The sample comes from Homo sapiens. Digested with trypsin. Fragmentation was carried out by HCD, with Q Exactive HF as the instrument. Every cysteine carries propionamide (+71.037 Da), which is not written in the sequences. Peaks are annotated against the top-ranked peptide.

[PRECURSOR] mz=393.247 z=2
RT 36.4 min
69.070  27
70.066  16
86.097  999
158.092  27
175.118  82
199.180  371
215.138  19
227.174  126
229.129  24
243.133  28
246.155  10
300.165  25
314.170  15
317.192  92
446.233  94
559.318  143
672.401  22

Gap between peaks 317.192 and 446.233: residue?
The separation is 129.041, consistent with glutamate (E) at residue mass 129.043.

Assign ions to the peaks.
86.097 -> imm L/I, 158.092 -> y1-NH3, 175.118 -> y1, 199.180 -> a2, 215.138 -> LE-CO internal, 227.174 -> b2, 229.129 -> y2-NH3, 243.133 -> LE internal, 246.155 -> y2, 300.165 -> y3-NH3, 314.170 -> LEA internal, 317.192 -> y3, 446.233 -> y4, 559.318 -> y5, 672.401 -> y6

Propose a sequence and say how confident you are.
ILLEAAR, probability 0.99

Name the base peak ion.
Ion: imm L/I. m/z: 86.097. Corresponds to the immonium ion of leucine or isoleucine.